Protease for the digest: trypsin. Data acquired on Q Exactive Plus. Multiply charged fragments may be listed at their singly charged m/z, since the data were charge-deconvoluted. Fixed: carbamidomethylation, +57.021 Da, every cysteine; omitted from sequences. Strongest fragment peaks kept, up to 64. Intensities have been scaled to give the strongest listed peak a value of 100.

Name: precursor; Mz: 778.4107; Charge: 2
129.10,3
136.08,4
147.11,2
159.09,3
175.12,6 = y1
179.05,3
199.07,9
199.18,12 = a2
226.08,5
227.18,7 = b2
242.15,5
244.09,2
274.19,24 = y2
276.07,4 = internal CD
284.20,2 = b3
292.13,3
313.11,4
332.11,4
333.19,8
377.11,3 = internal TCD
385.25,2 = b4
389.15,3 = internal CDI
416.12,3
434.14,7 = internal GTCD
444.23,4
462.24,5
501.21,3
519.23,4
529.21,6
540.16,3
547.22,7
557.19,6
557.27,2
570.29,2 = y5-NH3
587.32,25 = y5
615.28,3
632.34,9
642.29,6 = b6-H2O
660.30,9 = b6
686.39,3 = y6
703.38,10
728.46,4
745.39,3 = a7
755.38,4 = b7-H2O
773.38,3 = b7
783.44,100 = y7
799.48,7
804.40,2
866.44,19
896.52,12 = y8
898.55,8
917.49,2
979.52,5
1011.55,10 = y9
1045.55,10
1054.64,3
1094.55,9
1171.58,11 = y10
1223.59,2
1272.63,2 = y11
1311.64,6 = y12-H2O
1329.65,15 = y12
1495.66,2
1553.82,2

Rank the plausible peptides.
LLGTCDIPVPTDVR (confidence 0.99)

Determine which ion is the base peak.
Ion: y7. m/z: 783.44. Corresponds to the last 7 residues (PVPTDVR), charge 1+.

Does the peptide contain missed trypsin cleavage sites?
No missed sites.